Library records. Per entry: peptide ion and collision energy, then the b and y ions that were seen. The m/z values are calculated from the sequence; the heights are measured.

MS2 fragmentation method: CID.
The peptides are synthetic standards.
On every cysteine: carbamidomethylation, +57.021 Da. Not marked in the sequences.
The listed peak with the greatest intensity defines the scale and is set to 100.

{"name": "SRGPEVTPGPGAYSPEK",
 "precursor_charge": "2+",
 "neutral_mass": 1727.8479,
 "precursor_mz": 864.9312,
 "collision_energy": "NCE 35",
 "mz": [244.14,276.16,301.16,373.21,398.21,412.72,441.23,453.22,460.24,489.75,501.75,518.26,527.26,552.27,553.78,623.30,626.33,635.31,666.33,678.83,694.34,714.85,727.36,727.37,743.36,751.36,791.88,821.42,848.41,881.45,905.44,978.50,1002.49,1035.52,1103.54,1106.56,1202.61,1269.62,1331.65,1356.65,1428.70,1453.71,1485.72,1582.75],
 "intensity": [1,1,1,28,2,1,1,1,15,1,1,1,27,1,4,11,34,2,1,7,5,2,64,64,1,2,9,4,18,14,10,2,100,6,28,25,17,42,1,77,2,1,16,12],
 "assignment": ["b_2","y_2","b_3","y_3","b_4","b_8^2+","b_9^2+","y_9^2+","y_4","b_10^2+","y_10^2+","b_11^2+","b_5","y_11^2+","b_12^2+","y_5","b_6","b_13^2+","y_13^2+","b_14^2+","y_6","y_14^2+","b_15^2+","b_7","y_15^2+","y_7","b_16^2+","y_16^2+","y_8","b_9","y_9","b_10","y_10","b_11","y_11","b_12","y_12","b_13","y_13","b_14","y_14","b_15","y_15","b_16"]}

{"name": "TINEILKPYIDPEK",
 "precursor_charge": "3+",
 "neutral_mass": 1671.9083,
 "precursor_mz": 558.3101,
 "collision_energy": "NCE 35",
 "mz": [187.11,215.14,276.16,329.18,373.21,406.75,431.22,455.27,458.22,488.24,495.27,551.81,571.31,593.35,601.32,608.35,650.86,684.39,729.90,764.38,786.44,812.49,861.44,989.53,1072.60,1102.61,1185.69,1215.70,1300.71],
 "intensity": [9,5,1,1,6,1,6,1,1,1,5,1,1,1,1,5,1,3,100,1,1,1,5,1,1,1,1,1,1],
 "assignment": ["y_3^2+","b_2","y_2","b_3","y_3","b_7^2+","y_7^2+","b_8^2+","b_4","y_4","y_8^2+","y_9^2+","b_5","b_10^2+","y_5","y_10^2+","b_11^2+","b_6","y_12^2+","y_6","y_13^2+","b_7","y_7","y_8","b_9","y_9","b_10","y_10","b_11"]}

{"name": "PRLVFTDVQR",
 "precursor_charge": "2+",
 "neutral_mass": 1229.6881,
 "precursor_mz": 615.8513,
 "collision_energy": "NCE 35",
 "mz": [175.12,254.16,303.18,307.19,367.25,383.20,402.25,415.23,464.77,466.31,489.27,517.27,567.32,618.32,714.43,765.39,829.46,864.46,928.53,977.54,1056.58,1133.64],
 "intensity": [3,8,2,1,6,2,80,5,2,5,1,5,8,1,3,14,100,9,8,23,14,1],
 "assignment": ["y_1","b_2","y_2","b_5^2+","b_3","y_6^2+","y_3","b_7^2+","b_8^2+","b_4","y_8^2+","y_4","y_9^2+","y_5","b_6","y_6","b_7","y_7","b_8","y_8","b_9","y_9"]}

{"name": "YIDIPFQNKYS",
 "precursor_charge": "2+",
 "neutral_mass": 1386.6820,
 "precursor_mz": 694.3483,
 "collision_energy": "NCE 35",
 "mz": [269.11,277.15,320.16,392.18,393.69,397.21,442.22,498.76,505.27,511.25,556.27,560.30,602.32,612.82,639.31,641.83,749.39,786.38,877.45,883.43,991.49,996.51,1111.54,1119.58,1224.63,1282.65],
 "intensity": [5,11,1,52,1,3,2,1,26,6,2,2,2,4,5,41,4,3,4,100,2,8,23,12,1,1],
 "assignment": ["y_2","b_2","y_5^2+","b_3","y_6^2+","y_3","y_7^2+","y_8^2+","b_4","y_4","y_9^2+","b_9^2+","b_5","y_10^2+","y_5","b_10^2+","b_6","y_6","b_7","y_7","b_8","y_8","y_9","b_9","y_10","b_10"]}

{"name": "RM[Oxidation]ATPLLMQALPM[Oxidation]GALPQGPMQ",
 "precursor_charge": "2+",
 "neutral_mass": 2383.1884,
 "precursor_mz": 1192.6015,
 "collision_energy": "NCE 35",
 "mz": [375.17,375.18,432.19,476.23,560.25,573.28,657.30,670.36,686.37,770.39,772.39,799.45,841.42,898.45,912.98,930.49,977.01,1005.52,1045.48,1058.55,1129.59,1142.53,1242.67,1255.62,1326.65,1339.72,1454.71,1486.76,1543.78,1585.75,1614.82,1698.84,1727.90,1811.92,1824.95,1908.97,1953.01],
 "intensity": [4,4,10,7,2,1,100,3,4,17,3,10,2,7,1,10,5,3,7,14,28,100,91,9,4,3,3,4,3,6,9,1,50,1,1,4,2],
 "assignment": ["y_3","b_3","y_4","b_4","y_5","b_5","y_6","b_12^2+","b_6","y_7","b_14^2+","b_7","y_8","y_9","b_17^2+","b_8","b_18^2+","b_19^2+","y_10","b_9","b_10","y_11","b_11","y_12","y_13","b_12","y_14","b_13","b_14","y_15","b_15","y_16","b_16","y_17","b_17","y_18","b_18"]}

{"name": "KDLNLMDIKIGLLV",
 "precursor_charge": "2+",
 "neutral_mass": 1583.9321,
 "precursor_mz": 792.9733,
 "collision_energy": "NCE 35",
 "mz": [231.17,244.13,344.25,357.21,378.27,401.28,471.26,472.25,501.31,514.36,536.30,584.34,592.84,621.35,642.45,671.41,677.89,715.38,734.43,755.54,830.41,870.57,943.49,1001.61,1071.59,1114.69,1184.67,1228.73,1241.69,1341.82,1354.78,1456.84,1467.86],
 "intensity": [3,5,3,11,1,4,9,6,4,13,4,37,16,16,40,7,44,58,85,100,91,37,95,56,33,22,24,12,8,11,11,13,1],
 "assignment": ["y_2","b_2","y_3","b_3","y_7^2+","y_4","b_4","b_8^2+","y_9^2+","y_5","b_9^2+","b_5","b_10^2+","b_11^2+","y_6","y_12^2+","b_12^2+","b_6","b_13^2+","y_7","b_7","y_8","b_8","y_9","b_9","y_10","b_10","y_11","b_11","y_12","b_12","y_13","b_13"]}

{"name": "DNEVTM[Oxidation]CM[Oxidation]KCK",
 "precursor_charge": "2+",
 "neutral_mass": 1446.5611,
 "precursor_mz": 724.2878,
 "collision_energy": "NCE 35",
 "mz": [230.08,307.14,359.12,435.24,445.17,458.19,495.70,545.23,559.24,582.27,609.75,666.77,742.30,889.34,990.39,1013.34,1089.46,1141.43,1218.50,1301.46],
 "intensity": [9,13,28,7,2,7,19,16,8,7,13,100,35,24,66,3,12,7,2,10],
 "assignment": ["b_2","y_2","b_3","y_3","y_6^2+","b_4","y_7^2+","y_8^2+","b_5","y_4","y_9^2+","y_10^2+","y_5","y_6","y_7","b_8","y_8","b_9","y_9","b_10"]}

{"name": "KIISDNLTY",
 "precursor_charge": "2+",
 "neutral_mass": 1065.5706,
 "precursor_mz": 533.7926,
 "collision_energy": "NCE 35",
 "mz": [182.08,242.19,279.17,283.13,336.19,355.27,392.73,396.21,442.30,443.26,510.26,557.33,625.28,671.37,712.31,784.46,825.40,885.50,938.48],
 "intensity": [42,3,1,41,1,29,2,3,9,33,6,7,3,5,31,61,7,100,1],
 "assignment": ["y_1","b_2","b_5^2+","y_2","b_6^2+","b_3","b_7^2+","y_3","b_4","b_8^2+","y_4","b_5","y_5","b_6","y_6","b_7","y_7","b_8","y_8"]}

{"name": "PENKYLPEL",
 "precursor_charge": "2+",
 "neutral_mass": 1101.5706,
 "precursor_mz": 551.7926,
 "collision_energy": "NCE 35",
 "mz": [227.10,235.12,261.14,341.15,358.20,373.20,421.72,469.24,471.28,486.25,503.27,632.30,634.34,745.39,762.44,842.44,876.48,971.48,1005.53],
 "intensity": [34,1,5,6,88,1,4,19,18,56,5,13,2,100,5,7,31,7,7],
 "assignment": ["b_2","b_4^2+","y_2","b_3","y_3","b_6^2+","b_7^2+","b_4","y_4","b_8^2+","y_8^2+","b_5","y_5","b_6","y_6","b_7","y_7","b_8","y_8"]}

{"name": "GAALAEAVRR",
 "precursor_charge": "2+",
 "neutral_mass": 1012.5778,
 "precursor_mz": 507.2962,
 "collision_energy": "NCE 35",
 "mz": [175.12,200.10,313.19,315.69,331.22,351.21,384.22,407.75,420.24,430.29,443.27,478.79,501.33,513.27,584.30,630.37,683.37,701.41,814.49,839.47,885.53],
 "intensity": [51,40,18,4,6,11,13,23,1,9,25,9,38,2,7,19,8,26,5,100,7],
 "assignment": ["y_1","b_3","b_4","y_5^2+","y_2","y_6^2+","b_5","y_7^2+","b_9^2+","y_3","y_8^2+","y_9^2+","y_4","b_6","b_7","y_5","b_8","y_6","y_7","b_9","y_8"]}

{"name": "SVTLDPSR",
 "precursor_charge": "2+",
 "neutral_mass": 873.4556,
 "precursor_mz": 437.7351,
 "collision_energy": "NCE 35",
 "mz": [175.12,187.11,262.15,288.16,344.68,359.20,394.22,401.24,474.23,516.27,587.31,613.32,688.36,700.35],
 "intensity": [1,30,1,9,28,14,1,8,22,11,16,1,100,1],
 "assignment": ["y_1","b_2","y_2","b_3","y_6^2+","y_3","y_7^2+","b_4","y_4","b_5","y_5","b_6","y_6","b_7"]}

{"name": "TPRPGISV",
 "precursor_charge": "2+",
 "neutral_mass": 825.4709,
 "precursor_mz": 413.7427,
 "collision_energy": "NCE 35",
 "mz": [118.09,199.11,205.12,255.15,311.69,314.69,318.20,355.20,355.21,363.22,375.22,452.26,472.28,509.28,622.37,628.38,709.40,725.43],
 "intensity": [2,2,54,1,5,1,1,95,95,20,1,1,26,5,100,7,37,3],
 "assignment": ["y_1","b_2","y_2","b_5^2+","b_6^2+","y_6^2+","y_3","b_7^2+","b_3","y_7^2+","y_4","b_4","y_5","b_5","b_6","y_6","b_7","y_7"]}

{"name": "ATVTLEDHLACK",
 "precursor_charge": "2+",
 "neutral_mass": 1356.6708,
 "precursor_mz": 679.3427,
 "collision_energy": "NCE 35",
 "mz": [272.16,307.14,372.18,373.21,378.18,434.21,436.70,486.29,490.76,491.26,493.24,526.27,543.77,593.30,606.29,615.33,628.32,643.82,730.36,743.35,867.42,872.39,980.50,985.48,1051.54,1086.52,1185.59,1211.57],
 "intensity": [13,17,8,14,29,5,11,10,6,15,17,9,81,79,14,74,49,54,14,95,26,100,40,59,39,60,4,32],
 "assignment": ["b_3","y_2","y_6^2+","b_4","y_3","b_8^2+","y_7^2+","b_5","b_9^2+","y_4","y_8^2+","b_10^2+","y_9^2+","y_10^2+","b_11^2+","b_6","y_5","y_11^2+","b_7","y_6","b_8","y_7","b_9","y_8","b_10","y_9","y_10","b_11"]}

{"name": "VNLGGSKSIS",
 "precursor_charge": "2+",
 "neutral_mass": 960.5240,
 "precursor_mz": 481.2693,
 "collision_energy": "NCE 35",
 "mz": [214.12,219.13,261.15,306.17,318.17,327.20,372.21,374.71,384.22,428.75,431.74,434.26,441.25,521.29,528.28,578.31,635.34,656.37,743.40,748.42,856.49,862.46],
 "intensity": [63,5,1,2,1,35,3,8,9,56,5,5,2,6,5,26,100,9,31,71,53,5],
 "assignment": ["b_2","y_2","y_5^2+","y_3","y_7^2+","b_3","b_8^2+","y_8^2+","b_4","b_9^2+","y_9^2+","y_4","b_5","y_5","b_6","y_6","y_7","b_7","b_8","y_8","b_9","y_9"]}